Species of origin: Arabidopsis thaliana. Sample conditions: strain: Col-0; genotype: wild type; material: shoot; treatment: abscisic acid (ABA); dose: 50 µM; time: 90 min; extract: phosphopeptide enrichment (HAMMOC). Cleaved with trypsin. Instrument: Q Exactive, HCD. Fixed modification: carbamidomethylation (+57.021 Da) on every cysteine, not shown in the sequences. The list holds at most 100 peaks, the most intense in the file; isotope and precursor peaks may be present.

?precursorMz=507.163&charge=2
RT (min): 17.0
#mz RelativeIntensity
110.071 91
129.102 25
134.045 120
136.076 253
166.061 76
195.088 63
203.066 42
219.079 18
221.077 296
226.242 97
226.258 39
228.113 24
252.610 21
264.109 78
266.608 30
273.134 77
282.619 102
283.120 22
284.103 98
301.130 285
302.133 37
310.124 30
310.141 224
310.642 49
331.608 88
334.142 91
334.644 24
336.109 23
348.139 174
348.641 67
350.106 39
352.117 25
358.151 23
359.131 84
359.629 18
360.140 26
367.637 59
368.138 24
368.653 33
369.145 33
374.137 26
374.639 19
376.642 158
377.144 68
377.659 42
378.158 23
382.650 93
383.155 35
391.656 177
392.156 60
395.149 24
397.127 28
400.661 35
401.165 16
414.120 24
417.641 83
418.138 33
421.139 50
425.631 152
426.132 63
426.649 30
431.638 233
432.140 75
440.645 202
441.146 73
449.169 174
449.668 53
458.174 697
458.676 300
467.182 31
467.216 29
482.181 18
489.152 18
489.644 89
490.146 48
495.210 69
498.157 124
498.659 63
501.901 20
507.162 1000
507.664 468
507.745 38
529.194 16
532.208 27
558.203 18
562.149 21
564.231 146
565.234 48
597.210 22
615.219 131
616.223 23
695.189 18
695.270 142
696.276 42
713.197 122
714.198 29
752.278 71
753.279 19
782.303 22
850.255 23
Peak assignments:
- immonium H, 110.071
- y1, 134.045
- immonium Y, 136.076
- int. HG, 195.088
- y2-H2O, 203.066
- int. MS, 219.079
- y2, 221.077
- a2, 273.134
- b5-H3PO4^2, 282.619
- b5-H3PO4^2+i, 283.120
- b2, 301.130
- b2+i, 302.133
- b5^2, 331.608
- b6-H3PO4^2, 348.139
- b6-H3PO4^2+i, 348.641
- y3, 352.117
- b3, 358.151
- y7-H3PO4^2, 376.642
- y7-H3PO4^2+i, 377.144
- b7-H3PO4^2, 391.656
- b7-H3PO4^2+i, 392.156
- b6^2, 397.127
- y4-H3PO4, 421.139
- y7^2, 425.631
- y7^2+i, 426.132
- b7-H2O^2, 431.638
- b7-H2O^2+i, 432.140
- b7^2, 440.645
- b7^2+i, 441.146
- p-H3PO4^2, 458.174
- p-H3PO4^2+i, 458.676
- a4, 467.216
- b4, 495.210
- p-H2O^2, 498.157
- p-H2O^2+i, 498.659
- p^2, 507.162
- p^2+i, 507.664
- y5-H3PO4, 558.203
- b5-H3PO4, 564.231
- b5-H3PO4+i, 565.234
- y6-H3PO4, 615.219
- y6-H3PO4+i, 616.223
- y6-H2O, 695.189
- b6-H3PO4, 695.270
- b6-H3PO4+i, 696.276
- y6, 713.197
- y6+i, 714.198
- y7-H3PO4, 752.278
- y7-H3PO4+i, 753.279
- b7-H3PO4, 782.303
- y7, 850.255
Proposed peptide: YHGHS(ph)MSD
Assignment confidence: very high, 99%
Molecular formula: C38H53N12O17PS | Monoisotopic mass: 1012.3110 Da | Intensity explained: 74% | Bond coverage: 7 of 7 | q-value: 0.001 | Neutral mass: 1012.311 Da | Peptide ends: one end was not made by the enzyme